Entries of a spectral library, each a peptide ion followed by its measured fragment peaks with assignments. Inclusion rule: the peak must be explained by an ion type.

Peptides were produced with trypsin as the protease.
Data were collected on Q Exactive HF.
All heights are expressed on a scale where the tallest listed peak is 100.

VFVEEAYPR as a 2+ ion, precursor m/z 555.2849
120.081 [100] [imm(F)]
219.149 [74] [a2+]
863.421 [46] [y7+]
247.144 [39] [b2+]
764.357 [33] [y6+]
255.146 [25] [y2-NH3+]
506.269 [23] [y4+]
635.314 [23] [y5+]
136.076 [16] [imm(Y)]
175.119 [16] [y1+]
272.171 [16] [y2+]
229.117 [9] [VE internal]
435.233 [9] [y3+]
1011.492 [7] [y8+ 13C]
1010.486 [7] [y8+]
201.122 [7] [VE-CO internal]
418.211 [6] [y3-NH3+]
173.092 [6] [EA-CO internal]
158.092 [6] [y1-NH3+]
201.088 [5] [EA internal]
259.090 [5] [EE internal]
Reliability: 0.95

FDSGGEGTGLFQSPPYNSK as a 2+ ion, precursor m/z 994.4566
705.356 [100] [y6+]
120.081 [34] [imm(F)]
792.390 [25] [y7+]
129.103 [20] [y1-H2O+]
608.303 [20] [y5+]
688.331 [12] [y6-NH3+]
263.103 [11] [b2+]
136.075 [11] [imm(Y)]
348.188 [11] [y3+]
187.070 [10] [GE internal]
185.092 [9] [SP internal]
472.218 [8] [PPYN internal]
234.146 [8] [y2+]
687.346 [8] [y6-H2O+]
903.426 [7] [y8-NH3+]
244.093 [7] [GGE internal]
511.256 [6] [y4+]
147.112 [6] [y1+]
235.108 [6] [a2+]
1067.516 [6] [y9+]
1395.679 [6] [y13+]
202.083 [6] [NS internal]
276.134 [5] [FQ internal]
559.252 [5] [PPYNS internal]
233.127 [4] [PY-CO internal]
331.161 [4] [y3-NH3+]
261.125 [4] [PY internal]
130.086 [4] [y1-NH3+]
313.149 [3] [QSP internal]
159.076 [3] [GT internal]
Reliability: 0.99

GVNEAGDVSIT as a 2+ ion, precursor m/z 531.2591
129.102 [100] [a2+]
244.093 [67] [AGD internal]
120.066 [49] [y1+]
315.130 [32] [NEA internal]
271.141 [26] [b3+]
157.097 [22] [b2+]
400.186 [15] [b4+]
297.121 [14] [NEA-H2O internal]
215.140 [13] [y2-H2O+]
233.150 [12] [y2+]
302.170 [10] [y3-H2O+]
372.152 [9] [NEAG internal]
471.219 [9] [b5+]
272.124 [9] [GDV internal]
343.162 [7] [VNE internal]
643.275 [6] [b7+]
Reliability: 0.99

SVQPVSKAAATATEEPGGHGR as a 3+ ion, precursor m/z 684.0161
580.295 [100] [y6+]
159.113 [83] [a2+]
187.108 [42] [b2+]
709.334 [34] [y7+]
175.119 [29] [y1+]
315.167 [18] [b3+]
939.415 [17] [y9+]
1111.515 [17] [y11+]
216.133 [16] [SK internal]
483.240 [15] [y5+]
820.369 [14] [y8-H2O+]
1010.463 [13] [y10+]
284.163 [12] [PVS internal]
726.420 [12] [b7+]
231.097 [10] [TE internal]
Reliability: 0.99